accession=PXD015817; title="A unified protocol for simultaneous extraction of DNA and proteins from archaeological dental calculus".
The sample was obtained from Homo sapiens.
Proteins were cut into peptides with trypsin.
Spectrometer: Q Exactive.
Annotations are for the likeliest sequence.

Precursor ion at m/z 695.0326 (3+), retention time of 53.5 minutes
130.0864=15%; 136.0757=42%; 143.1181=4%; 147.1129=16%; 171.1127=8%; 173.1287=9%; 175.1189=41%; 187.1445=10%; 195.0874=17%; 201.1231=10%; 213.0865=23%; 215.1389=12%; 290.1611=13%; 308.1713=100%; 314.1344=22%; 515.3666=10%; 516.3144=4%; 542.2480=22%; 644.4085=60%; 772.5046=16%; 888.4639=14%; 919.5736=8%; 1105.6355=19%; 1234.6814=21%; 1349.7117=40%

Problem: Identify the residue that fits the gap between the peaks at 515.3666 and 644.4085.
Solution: A residue mass of 129.0426, that of glutamate (E), matches the observed gap of 129.0419.

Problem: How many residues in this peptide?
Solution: It has 18 residues.

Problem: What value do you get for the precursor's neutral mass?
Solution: The expression (m/z − 1.00728) × 3 evaluates to 2082.076 Da.

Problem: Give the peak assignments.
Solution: 130.0864 = y1-NH3, 143.1181 = a2, 147.1129 = y1, 171.1127 = b2, 187.1445 = int. TL-CO, 195.0874 = int. GH, 213.0865 = int. PD, 215.1389 = int. TL, 290.1611 = b3-H2O, 308.1713 = b3, 314.1344 = int. PDT, 515.3666 = y4, 542.2480 = int. PDTLN(deam), 644.4085 = y5, 772.5046 = y6, 888.4639 = y15^2, 919.5736 = y7, 1105.6355 = y9, 1234.6814 = y10, 1349.7117 = y11

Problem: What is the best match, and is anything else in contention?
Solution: {"LGHPDTLN(deam)Q(deam)GEFKELVRK": 0.98}

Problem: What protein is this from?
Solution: Protein S100-A9 (S100A9, P06702), residues 26 to 43.

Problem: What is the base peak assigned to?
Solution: m/z 308.1713 is identified as b3, representing the first 3 residues (LGH), charge 1+.